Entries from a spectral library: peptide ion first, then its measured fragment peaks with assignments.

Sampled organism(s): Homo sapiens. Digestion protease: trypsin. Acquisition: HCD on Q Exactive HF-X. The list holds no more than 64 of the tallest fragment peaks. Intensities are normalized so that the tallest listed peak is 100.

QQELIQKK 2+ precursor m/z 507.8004
pic 72.081 intensité 7
pic 84.045 intensité 14 [Imm-E-18]
pic 84.081 intensité 37 [Imm-K-17]
pic 86.097 intensité 45 [Imm-L/I]
pic 87.080 intensité 7
pic 101.071 intensité 19 [a1]
pic 102.055 intensité 13 [Imm-E]
pic 105.066 intensité 7
pic 110.072 intensité 26
pic 112.086 intensité 9
pic 115.086 intensité 7
pic 129.066 intensité 15
pic 129.102 intensité 100 [y1-18]
pic 130.087 intensité 23 [y1-17]
pic 136.075 intensité 8
pic 146.091 intensité 8
pic 147.113 intensité 45 [y1]
pic 157.107 intensité 5
pic 158.091 intensité 5
pic 167.054 intensité 5
pic 173.090 intensité 6
pic 175.119 intensité 35
pic 211.117 intensité 5
pic 212.101 intensité 11
pic 215.138 intensité 5
pic 216.095 intensité 9
pic 219.078 intensité 6
pic 220.986 intensité 9
pic 225.095 intensité 8
pic 239.111 intensité 12 [b2-18]
pic 239.147 intensité 9
pic 240.097 intensité 33 [b2-17]
pic 240.134 intensité 14
pic 241.127 intensité 11
pic 242.148 intensité 8 [internal IQ]
pic 257.157 intensité 9
pic 257.194 intensité 6
pic 272.169 intensité 7
pic 275.207 intensité 16 [y2]
pic 291.071 intensité 12
pic 301.057 intensité 5
pic 369.141 intensité 26 [b3-17]
pic 369.222 intensité 14
pic 370.731 intensité 5 [y6-18^2]
pic 379.191 intensité 6
pic 386.237 intensité 5 [y3-17]
pic 403.260 intensité 12 [y3]
pic 420.988 intensité 5
pic 444.231 intensité 10
pic 481.235 intensité 10 [b4-18]
pic 482.220 intensité 10 [b4-17]
pic 490.226 intensité 5
pic 490.278 intensité 7
pic 490.769 intensité 10
pic 491.219 intensité 10
pic 498.796 intensité 70 [parent-18^2]
pic 499.292 intensité 75 [parent-17^2]
pic 499.785 intensité 26
pic 516.352 intensité 17 [y4]
pic 594.319 intensité 7 [b5-18]
pic 629.429 intensité 11 [y5]
pic 722.379 intensité 7 [b6-18]
pic 758.478 intensité 16 [y6]
pic 798.466 intensité 6
Conf.: firm, 99%

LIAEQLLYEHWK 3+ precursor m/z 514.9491
pic 110.072 intensité 10 [Imm-H]
pic 120.081 intensité 100
pic 129.066 intensité 3
pic 129.102 intensité 32 [y1-18]
pic 130.086 intensité 7 [y1-17]
pic 131.081 intensité 4
pic 133.085 intensité 7
pic 136.075 intensité 33 [Imm-Y]
pic 147.112 intensité 12 [y1]
pic 157.133 intensité 4
pic 159.076 intensité 12
pic 159.091 intensité 4 [Imm-W]
pic 166.086 intensité 4
pic 173.091 intensité 16
pic 173.128 intensité 20
pic 175.118 intensité 14
pic 185.128 intensité 5
pic 190.052 intensité 4
pic 199.180 intensité 66 [a2]
pic 201.087 intensité 15
pic 201.123 intensité 9
pic 214.154 intensité 3
pic 223.107 intensité 10
pic 227.175 intensité 14 [b2]
pic 233.164 intensité 15
pic 240.097 intensité 5
pic 242.150 intensité 3
pic 258.107 intensité 5
pic 261.124 intensité 5
pic 261.159 intensité 5
pic 303.175 intensité 7
pic 306.144 intensité 30
pic 324.145 intensité 3
pic 329.144 intensité 23 [internal AEQ]
pic 333.191 intensité 9 [y2]
pic 358.207 intensité 5
pic 385.255 intensité 35
pic 391.232 intensité 3
pic 416.261 intensité 13
pic 419.228 intensité 4
pic 430.170 intensité 5 [internal YEH]
pic 442.227 intensité 8 [internal IAEQ]
pic 470.252 intensité 9 [y3]
pic 500.282 intensité 15
pic 549.785 intensité 6 [y8-18^2]
pic 555.311 intensité 5 [b5]
pic 568.272 intensité 29
pic 579.323 intensité 10
pic 599.291 intensité 6 [y4]
pic 613.366 intensité 39
pic 627.803 intensité 10
pic 641.805 intensité 15
pic 658.830 intensité 6 [y10^2]
pic 666.354 intensité 29
pic 723.880 intensité 3
pic 726.448 intensité 25
pic 762.356 intensité 20 [y5]
pic 844.371 intensité 6
pic 873.510 intensité 6
pic 875.438 intensité 17 [y6]
pic 930.529 intensité 3
pic 988.525 intensité 9 [y7]
pic 1007.438 intensité 5
pic 1135.523 intensité 4
Conf.: firm, 99%

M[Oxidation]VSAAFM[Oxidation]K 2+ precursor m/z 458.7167
pic 70.066 intensité 16
pic 72.081 intensité 11 [Imm-V]
pic 74.061 intensité 13
pic 84.045 intensité 12
pic 84.081 intensité 14 [Imm-K-17]
pic 86.097 intensité 34
pic 89.060 intensité 4
pic 101.071 intensité 14
pic 102.056 intensité 12
pic 104.071 intensité 18
pic 110.072 intensité 6
pic 112.087 intensité 10
pic 115.087 intensité 4
pic 116.070 intensité 4
pic 120.081 intensité 10 [Imm-F]
pic 127.086 intensité 4
pic 129.066 intensité 4
pic 129.102 intensité 21 [y1-18]
pic 130.049 intensité 4
pic 130.087 intensité 6 [y1-17]
pic 136.076 intensité 7
pic 143.118 intensité 3
pic 147.077 intensité 11
pic 147.113 intensité 13 [y1]
pic 155.118 intensité 7
pic 158.092 intensité 6
pic 169.133 intensité 27
pic 175.119 intensité 28
pic 187.144 intensité 29
pic 197.128 intensité 18
pic 214.154 intensité 4
pic 215.139 intensité 8
pic 219.116 intensité 25 [a2]
pic 225.042 intensité 5
pic 225.123 intensité 3
pic 227.113 intensité 3
pic 229.128 intensité 5
pic 239.094 intensité 4
pic 242.149 intensité 4
pic 246.156 intensité 100
pic 247.109 intensité 4 [b2]
pic 258.144 intensité 4
pic 284.147 intensité 4
pic 294.147 intensité 3 [y2]
pic 299.061 intensité 3
pic 361.180 intensité 6
pic 372.225 intensité 5
pic 394.712 intensité 4
pic 416.717 intensité 4
pic 426.219 intensité 4
pic 426.717 intensité 5 [parent-64^2]
pic 436.218 intensité 5
pic 440.214 intensité 4
pic 441.220 intensité 5 [y3]
pic 449.226 intensité 4
pic 452.241 intensité 4
pic 557.282 intensité 3
pic 557.780 intensité 4
pic 598.329 intensité 5
pic 606.329 intensité 6
pic 670.313 intensité 36 [y6]
pic 672.328 intensité 3
pic 684.304 intensité 3
pic 702.317 intensité 11
Conf.: firm, 99%

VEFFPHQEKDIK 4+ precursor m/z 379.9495
pic 110.071 intensité 6 [Imm-H]
pic 120.081 intensité 61 [Imm-F]
pic 129.102 intensité 48 [y1-18]
pic 130.087 intensité 10 [y1-17]
pic 134.044 intensité 6
pic 136.075 intensité 27
pic 141.102 intensité 27
pic 147.112 intensité 22 [y1]
pic 158.092 intensité 6
pic 169.097 intensité 20
pic 175.119 intensité 12
pic 183.112 intensité 7
pic 183.149 intensité 11
pic 187.144 intensité 4
pic 197.128 intensité 3
pic 199.180 intensité 5
pic 201.123 intensité 9 [a2]
pic 211.143 intensité 7
pic 213.160 intensité 4
pic 224.133 intensité 4
pic 229.118 intensité 4 [b2]
pic 231.112 intensité 7
pic 233.128 intensité 7
pic 235.120 intensité 7
pic 242.185 intensité 9 [y2-18]
pic 249.122 intensité 6
pic 260.196 intensité 18 [y2]
pic 261.123 intensité 4
pic 262.139 intensité 13
pic 267.148 intensité 6
pic 283.181 intensité 3
pic 286.703 intensité 4
pic 287.175 intensité 3
pic 294.179 intensité 4
pic 310.212 intensité 5
pic 311.214 intensité 5
pic 342.718 intensité 4
pic 343.219 intensité 18
pic 343.720 intensité 100
pic 344.685 intensité 6
pic 351.223 intensité 6
pic 362.716 intensité 5
pic 370.227 intensité 6
pic 375.224 intensité 7 [y3]
pic 376.227 intensité 8
pic 390.163 intensité 3
pic 394.223 intensité 7
pic 408.737 intensité 17
pic 449.242 intensité 10 [y7^2]
pic 458.271 intensité 16
pic 474.294 intensité 5
pic 475.296 intensité 12
pic 476.296 intensité 12
pic 497.767 intensité 14 [y8^2]
pic 513.786 intensité 8
pic 522.795 intensité 5
pic 530.330 intensité 4
pic 573.401 intensité 3
pic 588.382 intensité 10
pic 589.382 intensité 24
pic 595.261 intensité 3
pic 604.328 intensité 3
pic 686.432 intensité 8
pic 735.340 intensité 4 [internal PHQEKD]
Conf.: firm, 99%